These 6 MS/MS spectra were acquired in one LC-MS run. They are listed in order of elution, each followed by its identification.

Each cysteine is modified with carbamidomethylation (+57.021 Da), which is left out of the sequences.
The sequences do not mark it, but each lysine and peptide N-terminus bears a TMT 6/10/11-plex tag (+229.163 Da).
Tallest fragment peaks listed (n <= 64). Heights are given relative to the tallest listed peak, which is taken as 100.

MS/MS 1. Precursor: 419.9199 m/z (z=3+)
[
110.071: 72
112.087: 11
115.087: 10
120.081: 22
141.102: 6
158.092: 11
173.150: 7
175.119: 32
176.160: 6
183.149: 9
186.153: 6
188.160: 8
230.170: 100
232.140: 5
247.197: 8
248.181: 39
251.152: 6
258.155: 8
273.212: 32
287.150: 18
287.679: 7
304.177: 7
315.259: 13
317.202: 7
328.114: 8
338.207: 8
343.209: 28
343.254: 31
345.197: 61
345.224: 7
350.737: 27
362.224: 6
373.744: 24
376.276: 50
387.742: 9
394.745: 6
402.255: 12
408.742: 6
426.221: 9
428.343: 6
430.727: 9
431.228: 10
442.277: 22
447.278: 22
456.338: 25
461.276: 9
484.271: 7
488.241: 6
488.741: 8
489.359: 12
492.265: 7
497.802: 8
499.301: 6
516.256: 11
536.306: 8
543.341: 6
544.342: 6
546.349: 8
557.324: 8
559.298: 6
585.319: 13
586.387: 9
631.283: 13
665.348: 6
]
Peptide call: DRTLTPLGR
Probability correct: 0.99
Residues whose order the peaks leave open: T3-T5
Labelled peaks: y1 (175.119) | y2 (232.140) | y3 (345.224) | y4 (442.277) | b1 (345.197) | b2^2 (251.152) | b5^2 (408.742) | y1-17 (158.092) | b2-17 (484.271) | b3-17 (585.319) | a1 (317.202) | imm R-17 (112.087) | intact tag (230.170)

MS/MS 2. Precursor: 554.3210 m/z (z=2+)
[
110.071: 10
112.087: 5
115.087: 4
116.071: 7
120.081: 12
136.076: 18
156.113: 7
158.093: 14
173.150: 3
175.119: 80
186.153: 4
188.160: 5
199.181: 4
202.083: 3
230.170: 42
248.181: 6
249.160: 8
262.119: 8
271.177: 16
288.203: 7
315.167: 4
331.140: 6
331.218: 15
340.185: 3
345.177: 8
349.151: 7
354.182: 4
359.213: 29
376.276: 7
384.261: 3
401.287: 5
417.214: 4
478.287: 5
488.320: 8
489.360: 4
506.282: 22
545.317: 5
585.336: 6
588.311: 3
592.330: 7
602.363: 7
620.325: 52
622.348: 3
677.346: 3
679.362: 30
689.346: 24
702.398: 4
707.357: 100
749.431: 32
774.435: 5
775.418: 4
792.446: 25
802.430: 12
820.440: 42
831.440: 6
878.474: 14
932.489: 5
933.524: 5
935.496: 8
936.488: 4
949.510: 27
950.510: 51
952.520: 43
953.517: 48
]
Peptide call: EFNSLIR
Probability correct: 0.99
Residues whose order the peaks leave open: none
Labelled peaks: y1 (175.119) | y2 (288.203) | y3 (401.287) | y4 (488.320) | y5 (602.363) | y6 (749.431) | b1 (359.213) | b2 (506.282) | b3 (620.325) | b4 (707.357) | b5 (820.440) | b6 (933.524) | y1-17 (158.093) | y2-17 (271.177) | y3-17 (384.261) | y5-17 (585.336) | b4-18 (689.346) | b5-18 (802.430) | a1 (331.218) | a2 (478.287) | a3 (592.330) | a4 (679.362) | a5 (792.446) | precursor-18^2 (545.317) | internal-NS (202.083) | internal-FN (262.119) | internal-NSL (315.167) | internal-FNS-18 (331.140) | internal-FNS (349.151) | imm R-17 (112.087) | imm F (120.081) | intact tag (230.170)

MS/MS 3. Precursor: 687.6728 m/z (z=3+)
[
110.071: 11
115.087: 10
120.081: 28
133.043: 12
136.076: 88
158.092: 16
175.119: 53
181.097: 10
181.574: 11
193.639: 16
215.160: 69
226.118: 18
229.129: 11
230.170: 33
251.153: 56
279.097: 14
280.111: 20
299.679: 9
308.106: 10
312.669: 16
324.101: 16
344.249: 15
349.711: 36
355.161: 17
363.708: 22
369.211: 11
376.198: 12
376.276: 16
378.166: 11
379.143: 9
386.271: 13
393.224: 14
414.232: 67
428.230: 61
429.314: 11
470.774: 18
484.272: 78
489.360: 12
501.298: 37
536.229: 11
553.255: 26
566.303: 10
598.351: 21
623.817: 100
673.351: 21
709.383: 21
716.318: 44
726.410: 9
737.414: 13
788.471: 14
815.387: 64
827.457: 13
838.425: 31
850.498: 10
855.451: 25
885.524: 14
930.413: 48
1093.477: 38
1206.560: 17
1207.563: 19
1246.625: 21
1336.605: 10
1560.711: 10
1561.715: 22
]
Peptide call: RDPQELYDVYCFAR
Probability correct: 0.99
Residues whose order the peaks leave open: F12-A13
Labelled peaks: y1 (175.119) | y3 (393.224) | y4 (553.255) | y5 (716.318) | y6 (815.387) | y7 (930.413) | y8 (1093.477) | y9 (1206.560) | y12 (1560.711) | b1 (386.271) | b1^2 (193.639) | b2 (501.298) | b2^2 (251.153) | b3 (598.351) | b3^2 (299.679) | b4 (726.410) | b4^2 (363.708) | b5 (855.451) | b5^2 (428.230) | b7^2 (566.303) | b8 (1246.625) | b8^2 (623.817) | b9^2 (673.351) | y1-17 (158.092) | y2-17 (229.129) | y3-17 (376.198) | y4-17 (536.229) | b2-17 (484.272) | b4-17 (709.383) | b5-17 (838.425) | a5 (827.457) | internal-PQ (226.118) | internal-YD (279.097) | internal-CF-28 (280.111) | internal-CF (308.106) | internal-YC (324.101) | internal-PQE (355.161) | internal-YDV (378.166) | internal-CFA (379.143) | imm F (120.081) | imm C(cam) (133.043) | imm Y (136.076) | intact tag (230.170) | y9 M+1 (1207.563)
Another precursor seems to contribute: HEQILVLDPPSDLK, 3+, precursor 688.07. Ions: y1 (376.276) | y2 (489.360) | b4 (737.414) | y5 (788.471) | b5 (850.498) | y6 (885.524)

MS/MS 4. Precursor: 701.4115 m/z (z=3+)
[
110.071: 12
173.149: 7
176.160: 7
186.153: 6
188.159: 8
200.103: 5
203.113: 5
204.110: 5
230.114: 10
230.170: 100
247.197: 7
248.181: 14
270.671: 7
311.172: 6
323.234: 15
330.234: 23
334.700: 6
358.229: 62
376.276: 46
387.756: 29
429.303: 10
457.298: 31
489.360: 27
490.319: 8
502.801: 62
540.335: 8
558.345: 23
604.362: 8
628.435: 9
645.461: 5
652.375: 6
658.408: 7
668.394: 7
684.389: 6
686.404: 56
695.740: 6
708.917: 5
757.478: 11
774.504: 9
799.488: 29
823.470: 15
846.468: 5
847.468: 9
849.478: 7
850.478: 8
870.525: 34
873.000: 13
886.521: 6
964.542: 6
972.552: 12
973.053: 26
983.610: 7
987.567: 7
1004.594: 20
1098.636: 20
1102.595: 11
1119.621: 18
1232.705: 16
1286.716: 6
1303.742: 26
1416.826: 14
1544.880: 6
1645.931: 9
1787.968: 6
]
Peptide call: QVTQLAIDTEERLK
Probability correct: 0.99
Residues whose order the peaks leave open: T9-E10
Labelled peaks: y1 (376.276) | y2 (489.360) | y3 (645.461) | y3^2 (323.234) | y4 (774.504) | y4^2 (387.756) | y6 (1004.594) | y6^2 (502.801) | y7 (1119.621) | y8 (1232.705) | y9 (1303.742) | y9^2 (652.375) | y10 (1416.826) | y10^2 (708.917) | y11 (1544.880) | y12 (1645.931) | y12^2 (823.470) | y13^2 (873.000) | b1 (358.229) | b2 (457.298) | b3 (558.345) | b4 (686.404) | b5 (799.488) | b6 (870.525) | b7 (983.610) | b8 (1098.636) | y3-17 (628.435) | y4-17 (757.478) | y5-17 (886.521) | y6-17 (987.567) | y7-17 (1102.595) | y9-17 (1286.716) | b3-18 (540.335) | b4-18 (668.394) | a1 (330.234) | a2 (429.303) | a4 (658.408) | precursor-17^3 (695.740) | internal-TQ (230.114) | intact tag (230.170)

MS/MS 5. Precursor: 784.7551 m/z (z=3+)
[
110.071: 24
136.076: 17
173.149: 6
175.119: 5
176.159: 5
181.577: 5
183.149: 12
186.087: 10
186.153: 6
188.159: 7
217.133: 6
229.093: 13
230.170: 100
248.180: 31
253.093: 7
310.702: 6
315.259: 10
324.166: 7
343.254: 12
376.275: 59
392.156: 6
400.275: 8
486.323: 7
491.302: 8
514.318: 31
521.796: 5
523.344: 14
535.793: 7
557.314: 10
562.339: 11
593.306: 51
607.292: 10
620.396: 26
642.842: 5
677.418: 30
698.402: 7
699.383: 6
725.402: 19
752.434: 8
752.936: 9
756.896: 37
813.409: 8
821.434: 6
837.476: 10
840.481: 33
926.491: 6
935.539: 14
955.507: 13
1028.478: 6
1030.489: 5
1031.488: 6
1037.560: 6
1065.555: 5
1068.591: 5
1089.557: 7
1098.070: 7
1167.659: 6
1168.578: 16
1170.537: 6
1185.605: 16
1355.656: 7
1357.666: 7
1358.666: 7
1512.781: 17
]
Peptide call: LGNPSRSEDVLDYGPFK
Probability correct: 0.99
Residues whose order the peaks leave open: P4-S5, R6-E8
Labelled peaks: y1 (376.275) | y2 (523.344) | y3 (620.396) | y3^2 (310.702) | y4 (677.418) | y5 (840.481) | y6 (955.507) | y7 (1068.591) | y8 (1167.659) | b1 (343.254) | b2 (400.275) | b3 (514.318) | b5 (698.402) | b8^2 (535.793) | b9 (1185.605) | b9^2 (593.306) | b10^2 (642.842) | b11^2 (699.383) | b12 (1512.781) | b12^2 (756.896) | b6-17 (837.476) | b9-17 (1168.578) | a1 (315.259) | a3 (486.323) | imm Y (136.076) | intact tag (230.170)

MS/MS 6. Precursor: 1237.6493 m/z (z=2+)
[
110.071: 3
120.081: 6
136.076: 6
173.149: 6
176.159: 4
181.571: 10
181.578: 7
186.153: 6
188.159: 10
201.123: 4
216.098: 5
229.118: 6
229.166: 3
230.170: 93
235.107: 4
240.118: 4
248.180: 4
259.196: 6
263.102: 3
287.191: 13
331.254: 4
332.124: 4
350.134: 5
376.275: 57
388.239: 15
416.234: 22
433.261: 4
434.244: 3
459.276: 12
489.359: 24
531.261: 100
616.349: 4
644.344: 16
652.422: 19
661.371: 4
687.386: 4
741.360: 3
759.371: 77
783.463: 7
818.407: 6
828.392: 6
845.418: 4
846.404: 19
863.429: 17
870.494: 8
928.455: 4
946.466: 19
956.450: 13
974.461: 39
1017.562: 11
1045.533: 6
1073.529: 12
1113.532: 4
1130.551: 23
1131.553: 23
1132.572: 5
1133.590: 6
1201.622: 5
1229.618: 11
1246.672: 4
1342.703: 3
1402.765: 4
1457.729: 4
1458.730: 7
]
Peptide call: GEDLDSQVGVIDFSMYLK
Probability correct: 0.99
Residues whose order the peaks leave open: none
Labelled peaks: y1 (376.275) | y2 (489.359) | y3 (652.422) | y4 (783.463) | y5 (870.494) | y6 (1017.562) | b1 (287.191) | b2 (416.234) | b3 (531.261) | b4 (644.344) | b5 (759.371) | b6 (846.404) | b7 (974.461) | b8 (1073.529) | b9 (1130.551) | b10 (1229.618) | b11 (1342.703) | b12 (1457.729) | b5-18 (741.360) | b6-18 (828.392) | b7-18 (956.450) | b9-17 (1113.532) | a1 (259.196) | a2 (388.239) | a4 (616.349) | a6 (818.407) | a7 (946.466) | a8 (1045.533) | a10 (1201.622) | internal-DL-28 (201.123) | internal-SQ (216.098) | internal-DL (229.118) | internal-FS (235.107) | internal-DF (263.102) | internal-DFS-18 (332.124) | internal-DFS (350.134) | imm F (120.081) | imm Y (136.076) | intact tag (230.170) | b9 M+1 (1131.553)

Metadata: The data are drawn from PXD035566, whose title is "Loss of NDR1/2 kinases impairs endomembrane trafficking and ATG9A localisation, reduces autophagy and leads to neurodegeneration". Organism(s): Mus musculus. Conditions of this sample: strain: C57BL/6J background; material: hippocampus; time: postnatal day 20; extract: total proteome (phospho-enrichment flow-through), high-pH reversed-phase fraction; tmt mix: 5 control and 5 Ndr1/2 double knockout hippocampi; fraction: high-pH fraction 4. The proteins had been digested by trypsin. Instrument: Orbitrap Eclipse, HCD.